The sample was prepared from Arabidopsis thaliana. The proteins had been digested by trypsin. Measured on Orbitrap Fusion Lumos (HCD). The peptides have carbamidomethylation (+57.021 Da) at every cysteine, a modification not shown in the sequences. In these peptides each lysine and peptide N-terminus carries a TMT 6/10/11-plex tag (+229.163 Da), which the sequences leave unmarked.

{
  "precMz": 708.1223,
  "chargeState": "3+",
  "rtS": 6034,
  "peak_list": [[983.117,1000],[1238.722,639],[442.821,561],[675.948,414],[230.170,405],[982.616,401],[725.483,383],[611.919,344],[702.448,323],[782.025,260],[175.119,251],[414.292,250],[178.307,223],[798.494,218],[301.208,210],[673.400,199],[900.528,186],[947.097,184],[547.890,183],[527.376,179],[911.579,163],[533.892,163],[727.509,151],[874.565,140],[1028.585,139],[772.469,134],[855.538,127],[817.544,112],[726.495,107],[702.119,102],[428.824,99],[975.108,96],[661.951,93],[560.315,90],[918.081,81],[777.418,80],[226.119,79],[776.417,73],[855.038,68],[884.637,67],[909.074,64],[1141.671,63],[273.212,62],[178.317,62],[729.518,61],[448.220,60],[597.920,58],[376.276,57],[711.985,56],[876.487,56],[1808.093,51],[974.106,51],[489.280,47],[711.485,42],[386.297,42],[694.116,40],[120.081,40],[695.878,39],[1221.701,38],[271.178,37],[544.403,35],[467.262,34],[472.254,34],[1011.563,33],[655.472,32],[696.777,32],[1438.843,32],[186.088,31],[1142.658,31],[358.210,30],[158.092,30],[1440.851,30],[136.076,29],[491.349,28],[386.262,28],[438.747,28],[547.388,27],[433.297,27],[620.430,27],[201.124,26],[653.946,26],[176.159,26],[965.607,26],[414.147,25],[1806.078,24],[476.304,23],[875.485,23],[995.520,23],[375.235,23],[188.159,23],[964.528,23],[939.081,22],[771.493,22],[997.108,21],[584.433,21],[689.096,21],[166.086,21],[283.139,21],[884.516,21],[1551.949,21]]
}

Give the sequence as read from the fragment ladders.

For precursor m/z 708.1223 and charge 3+: neutral mass 2121.345 Da.

The y ladder begins at 19.018 (water plus a proton) and is read from the C-terminus:
y1 175.119: +156.101 = R
y3 375.235: +200.116 = a gap that fits L/I + S, or T + V (order open)
y4 489.280: +114.045 = N
y5 560.315: +71.035 = A
y6 673.400: +113.085 = L/I
y7 772.469: +99.069 = V
y8 900.528: +128.059 = Q
y9 1028.585: +128.057 = Q
y10 1141.671: +113.086 = L/I
y11 1238.722: +97.051 = P
The whole peptide (MH+) lies 883.63 above the last y ion, matching a stretch of undetermined residues

From a start of one proton (1.007), the b ions read from the N-terminal end:
b1 301.208: +300.201 = A with the terminal +229.16
b2 414.292: +113.084 = L/I
b3 527.376: +113.084 = L/I
b4 884.637: +357.261 = K(+229.16)

Combined: ALLKPLQQVLAN{200.116}R. These steps give only the mass of each gap. Leu and Ile weigh the same, so both are written L.

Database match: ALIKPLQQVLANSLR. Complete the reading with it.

200.116 Da is SL, whose residues add up to 200.116.
Peptide mass: 2121.340 Da (calculated).

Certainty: high
Identified fragments: 175.119 = y1, 375.235 = y3, 489.280 = y4, 560.315 = y5, 673.400 = y6, 772.469 = y7, 900.528 = y8, 1028.585 = y9, 1141.671 = y10, 1238.722 = y11, 798.494 = y12²⁺, 855.038 = y13²⁺, 911.579 = y14²⁺, 301.208 = b1, 414.292 = b2, 527.376 = b3, 884.637 = b4, 442.821 = b4²⁺, 491.349 = b5²⁺, 547.890 = b6²⁺, 611.919 = b7²⁺, 675.948 = b8²⁺, 725.483 = b9²⁺, 782.025 = b10²⁺, 817.544 = b11²⁺, 874.565 = b12²⁺, 918.081 = b13²⁺, 158.092 = y1-NH3, 271.178 = y2-NH3, 358.210 = y3-NH3, 472.254 = y4-NH3, 1011.563 = y9-NH3, 1221.701 = y11-NH3, 909.074 = b13-H2O²⁺, 273.212 = a1, 386.297 = a2, 702.119 = p-H2O³⁺, 702.448 = p-NH3³⁺, 186.088 = int. AN, 201.124 = int. SL, 467.262 = int. PLQQ, 584.433 = int. LIK, 230.170 = intact tag, 855.538 = y13²⁺ 13C